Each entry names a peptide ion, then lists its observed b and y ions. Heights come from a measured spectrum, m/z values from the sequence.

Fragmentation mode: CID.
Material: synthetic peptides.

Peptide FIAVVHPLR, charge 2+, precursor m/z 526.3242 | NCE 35
175.1190 Th / 8 "y(1)+"
261.1598 Th / 30 "b(2)+"
288.2030 Th / 7 "y(2)+"
311.1952 Th / 7 "y(5)++"
332.1969 Th / 28 "b(3)+"
360.7294 Th / 14 "y(6)++"
385.2558 Th / 41 "y(3)+"
396.2480 Th / 100 "y(7)++"
431.2653 Th / 27 "b(4)+"
452.7900 Th / 6 "y(8)++"
522.3147 Th / 11 "y(4)+"
621.3831 Th / 68 "y(5)+"
667.3926 Th / 24 "b(6)+"
720.4515 Th / 23 "y(6)+"
764.4454 Th / 2 "b(7)+"
791.4886 Th / 71 "y(7)+"
877.5294 Th / 5 "b(8)+"
904.5727 Th / 3 "y(8)+"

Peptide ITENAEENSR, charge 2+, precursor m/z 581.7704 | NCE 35
175.1190 Th / 1 "y(1)+"
215.1390 Th / 25 "b(2)+"
262.1510 Th / 14 "y(2)+"
344.1816 Th / 7 "b(3)+"
353.1617 Th / 1 "y(6)++"
376.1939 Th / 31 "y(3)+"
410.1832 Th / 1 "y(7)++"
458.2245 Th / 19 "b(4)+"
474.7045 Th / 26 "y(8)++"
505.2365 Th / 59 "y(4)+"
525.2283 Th / 39 "y(9)++"
529.2617 Th / 31 "b(5)+"
634.2791 Th / 100 "y(5)+"
658.3043 Th / 9 "b(6)+"
705.3162 Th / 40 "y(6)+"
787.3469 Th / 6 "b(7)+"
819.3591 Th / 62 "y(7)+"
901.3898 Th / 4 "b(8)+"
948.4017 Th / 86 "y(8)+"
988.4218 Th / 3 "b(9)+"
1049.4495 Th / 13 "y(9)+"

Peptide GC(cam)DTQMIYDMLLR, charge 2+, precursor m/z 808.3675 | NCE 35
288.2030 Th / 15 "y(2)+"
333.0863 Th / 6 "b(3)+"
401.2871 Th / 21 "y(3)+"
434.1340 Th / 15 "b(4)+"
462.2546 Th / 1 "y(7)++"
532.3276 Th / 76 "y(4)+"
562.1926 Th / 17 "b(5)+"
642.3279 Th / 4 "y(10)++"
647.3545 Th / 60 "y(5)+"
693.2331 Th / 33 "b(6)+"
699.8414 Th / 4 "y(11)++"
779.8568 Th / 88 "y(12)++"
923.5019 Th / 97 "y(7)+"
969.3805 Th / 32 "b(8)+"
1054.5424 Th / 100 "y(8)+"
1084.4073 Th / 17 "b(9)+"
1182.6010 Th / 30 "y(9)+"
1215.4479 Th / 16 "b(10)+"
1283.6487 Th / 17 "y(10)+"
1328.5320 Th / 24 "b(11)+"
1398.6755 Th / 23 "y(11)+"
1441.6160 Th / 24 "b(12)+"